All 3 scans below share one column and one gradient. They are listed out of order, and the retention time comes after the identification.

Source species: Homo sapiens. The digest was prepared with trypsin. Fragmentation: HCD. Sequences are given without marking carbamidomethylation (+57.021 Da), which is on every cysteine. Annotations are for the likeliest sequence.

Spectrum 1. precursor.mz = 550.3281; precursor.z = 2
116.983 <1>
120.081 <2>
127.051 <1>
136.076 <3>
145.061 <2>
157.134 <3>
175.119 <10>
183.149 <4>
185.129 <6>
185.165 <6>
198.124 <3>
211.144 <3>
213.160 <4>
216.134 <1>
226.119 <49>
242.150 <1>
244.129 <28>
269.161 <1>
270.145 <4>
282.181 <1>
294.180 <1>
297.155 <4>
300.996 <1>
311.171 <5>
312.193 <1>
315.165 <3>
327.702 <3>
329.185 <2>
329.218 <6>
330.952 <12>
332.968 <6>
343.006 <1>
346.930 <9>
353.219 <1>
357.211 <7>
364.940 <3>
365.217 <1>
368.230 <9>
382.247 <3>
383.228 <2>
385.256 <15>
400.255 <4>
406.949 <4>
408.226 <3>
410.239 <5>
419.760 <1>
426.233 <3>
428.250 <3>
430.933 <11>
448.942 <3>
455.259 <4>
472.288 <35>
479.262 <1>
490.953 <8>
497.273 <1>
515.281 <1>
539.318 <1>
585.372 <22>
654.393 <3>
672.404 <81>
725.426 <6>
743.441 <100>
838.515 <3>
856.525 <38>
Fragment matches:
m/z 743.441: y7
m/z 672.404: y6
m/z 226.119: b3-H2O
m/z 856.525: y8
m/z 472.288: y4
m/z 244.129: b3
m/z 585.372: y5
m/z 385.256: y3
m/z 175.119: y1
m/z 368.230: y3-NH3
m/z 357.211: b4
m/z 725.426: y7-H2O
m/z 185.129: int(LA)
m/z 329.218: a4
m/z 185.165: int(VL-CO)
m/z 410.239: b5-H2O
m/z 400.255: a5
m/z 213.160: int(VL)
m/z 455.259: y4-NH3
m/z 183.149: int(PL-CO)
m/z 157.134: int(LA-CO)
m/z 654.393: y6-H2O
m/z 428.250: b5
m/z 838.515: y8-H2O
m/z 211.144: int(PL)
m/z 327.702: y6-H2O++
m/z 145.061: b2
m/z 497.273: b6-H2O
m/z 419.760: y8-H2O++
m/z 515.281: b6
m/z 127.051: b2-H2O
m/z 216.134: a3
What it could be:
1. GSVLASLSPLR [0.99]
Eluted at 45.1 min

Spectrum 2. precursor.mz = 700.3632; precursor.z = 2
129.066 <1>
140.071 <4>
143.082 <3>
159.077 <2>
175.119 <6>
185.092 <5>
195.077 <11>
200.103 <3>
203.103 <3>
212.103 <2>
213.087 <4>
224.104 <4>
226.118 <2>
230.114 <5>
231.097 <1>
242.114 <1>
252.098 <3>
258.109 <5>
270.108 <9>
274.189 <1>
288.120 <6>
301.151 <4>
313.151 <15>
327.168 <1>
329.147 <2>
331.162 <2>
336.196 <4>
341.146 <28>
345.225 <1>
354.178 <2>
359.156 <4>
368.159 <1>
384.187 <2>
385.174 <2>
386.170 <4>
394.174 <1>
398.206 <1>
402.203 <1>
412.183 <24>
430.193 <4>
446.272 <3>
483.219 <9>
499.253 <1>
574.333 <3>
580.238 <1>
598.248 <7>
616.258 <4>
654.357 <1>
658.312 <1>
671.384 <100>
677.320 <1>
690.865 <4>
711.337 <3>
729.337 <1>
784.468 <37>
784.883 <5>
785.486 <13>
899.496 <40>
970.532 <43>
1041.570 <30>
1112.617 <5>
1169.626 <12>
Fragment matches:
m/z 671.384: y6
m/z 970.532: y9
m/z 899.496: y8
m/z 784.468: y7
m/z 1041.570: y10
m/z 341.146: b4-H2O
m/z 412.183: b5-H2O
m/z 1169.626: y12
m/z 270.108: b3-H2O
m/z 483.219: b6-H2O
m/z 598.248: b7-H2O
m/z 288.120: b3
m/z 175.119: y1
m/z 230.114: int(QT)
m/z 1112.617: y11
m/z 258.109: int(AAD)
m/z 213.087: b2-H2O
m/z 359.156: b4
m/z 616.258: b7
m/z 430.193: b5
m/z 301.151: int(QTA)
m/z 203.103: a2
m/z 711.337: b8-H2O
m/z 446.272: y4
m/z 143.082: int(AA)
m/z 574.333: y5
m/z 200.103: int(GAA)
m/z 159.077: int(TG)
m/z 226.118: int(PQ)
m/z 212.103: int(QT-H2O)
m/z 329.147: int(AAAD)
m/z 331.162: a4
m/z 654.357: y6-NH3
m/z 231.097: b2
m/z 274.189: y2
m/z 327.168: int(PQT)
m/z 729.337: b8
m/z 129.066: int(GA)
m/z 345.225: y3
m/z 398.206: int(PQTA)
What it could be:
1. Q[Deamidated]TGAAADIPQTAVR [0.99]
Eluted at 31.8 min

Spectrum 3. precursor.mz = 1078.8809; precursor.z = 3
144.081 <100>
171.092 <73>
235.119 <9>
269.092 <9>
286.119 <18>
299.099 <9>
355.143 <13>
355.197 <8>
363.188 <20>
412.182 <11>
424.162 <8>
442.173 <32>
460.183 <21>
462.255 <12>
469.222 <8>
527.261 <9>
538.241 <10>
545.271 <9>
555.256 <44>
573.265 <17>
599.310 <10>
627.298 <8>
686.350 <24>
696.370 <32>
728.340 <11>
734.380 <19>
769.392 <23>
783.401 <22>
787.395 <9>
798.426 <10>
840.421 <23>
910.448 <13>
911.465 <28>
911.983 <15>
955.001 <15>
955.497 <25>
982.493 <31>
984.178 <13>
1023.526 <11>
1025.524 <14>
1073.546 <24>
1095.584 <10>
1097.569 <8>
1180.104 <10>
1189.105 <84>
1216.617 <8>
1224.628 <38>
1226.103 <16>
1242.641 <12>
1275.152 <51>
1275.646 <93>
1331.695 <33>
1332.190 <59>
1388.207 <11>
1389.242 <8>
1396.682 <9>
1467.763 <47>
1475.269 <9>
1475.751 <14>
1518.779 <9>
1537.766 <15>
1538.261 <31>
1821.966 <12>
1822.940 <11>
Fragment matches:
m/z 1189.105: y22++
m/z 1467.763: y14
m/z 1224.628: y23++
m/z 696.370: y6
m/z 982.493: y9
m/z 911.465: y8
m/z 955.497: b9
m/z 769.392: b7-H2O
m/z 840.421: b8-H2O
m/z 783.401: y7
m/z 363.188: y3
m/z 734.380: y14++
m/z 955.001: y18++
m/z 462.255: y4
m/z 1821.966: y17
m/z 1242.641: y11
m/z 1023.526: y19++
m/z 599.310: y5
m/z 798.426: y15++
m/z 1095.584: y10
m/z 1180.104: y22-H2O++
m/z 787.395: b7
m/z 469.222: int(PSFH)
m/z 355.197: int(PEK)
What it could be:
1. [Acetyl]-WSSSLLAAPSFHSPEKPGAFLAQSPHVSEK [0.99]
Eluted at 45.7 min